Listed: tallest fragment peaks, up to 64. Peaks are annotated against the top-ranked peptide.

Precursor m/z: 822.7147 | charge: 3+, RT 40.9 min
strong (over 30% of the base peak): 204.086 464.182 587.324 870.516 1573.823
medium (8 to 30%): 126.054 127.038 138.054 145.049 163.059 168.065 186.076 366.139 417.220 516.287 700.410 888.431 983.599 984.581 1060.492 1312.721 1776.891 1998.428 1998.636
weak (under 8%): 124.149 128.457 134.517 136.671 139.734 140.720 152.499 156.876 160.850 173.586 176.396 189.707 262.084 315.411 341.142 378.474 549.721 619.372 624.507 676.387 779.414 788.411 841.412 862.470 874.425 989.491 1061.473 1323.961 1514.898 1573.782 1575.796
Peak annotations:
m/z 1573.823: Y0
m/z 870.516: y8
m/z 204.086: HexNAc oxonium
m/z 587.324: y5
m/z 700.410: y6
m/z 138.054: HexNAc fragment oxonium
m/z 1776.891: Y1
m/z 983.599: y9
m/z 417.220: y3
m/z 168.065: HexNAc-2H2O oxonium
m/z 366.139: HexHexNAc oxonium
m/z 516.287: y4
m/z 1312.721: y12
m/z 186.076: HexNAc-H2O oxonium
m/z 262.084: b2
Proposed peptides:
* N[Glycan:HexNAc2Hex3]M[Oxidation]SNQLGLLAVNQR (confidence 0.90)
PTMs: an N-glycan of composition HexNAc2Hex3 on N1 and oxidation on M2
Precursor mass error: +0.3 ppm
Intensity explained: 62%
Cleavages seen: 7 of 13
Source protein: Myeloperoxidase (MPO, P05164)
Protein positions: 355-368
Taxon: Homo sapiens
Observed mass: 2465.122 Da

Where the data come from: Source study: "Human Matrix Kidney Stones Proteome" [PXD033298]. The analysed material came from Homo sapiens. Digestion: trypsin. Acquired on Orbitrap Fusion.